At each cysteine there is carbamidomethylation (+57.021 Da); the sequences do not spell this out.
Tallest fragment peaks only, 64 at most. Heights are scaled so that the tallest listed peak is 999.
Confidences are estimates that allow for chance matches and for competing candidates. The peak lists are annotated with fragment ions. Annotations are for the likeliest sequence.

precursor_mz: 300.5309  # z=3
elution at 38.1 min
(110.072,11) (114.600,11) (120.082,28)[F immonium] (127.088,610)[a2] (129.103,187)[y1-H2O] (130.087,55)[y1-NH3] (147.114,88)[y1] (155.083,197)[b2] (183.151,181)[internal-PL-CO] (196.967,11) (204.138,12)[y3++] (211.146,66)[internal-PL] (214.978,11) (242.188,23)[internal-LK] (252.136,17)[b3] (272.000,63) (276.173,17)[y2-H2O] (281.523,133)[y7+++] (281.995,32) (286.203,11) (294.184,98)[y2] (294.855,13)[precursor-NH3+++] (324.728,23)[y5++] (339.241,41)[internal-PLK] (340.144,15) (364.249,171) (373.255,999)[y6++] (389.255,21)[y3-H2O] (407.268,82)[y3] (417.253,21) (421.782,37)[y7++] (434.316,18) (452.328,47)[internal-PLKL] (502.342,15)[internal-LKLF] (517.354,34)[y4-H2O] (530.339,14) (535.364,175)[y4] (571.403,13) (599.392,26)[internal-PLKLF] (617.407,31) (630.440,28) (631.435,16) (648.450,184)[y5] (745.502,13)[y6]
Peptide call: GPPLKLFK (almost certain)
PTMs: none
Chemical formula: C45H74N10O9
Calculated monoisotopic mass: 898.5640 Da
Taxon: Homo sapiens
Neutral mass: 898.571 Da
Order not fixed by the main ion series: none

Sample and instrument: The sample originates from Homo sapiens. Protease for the digest: trypsin. The fragments were produced by HCD.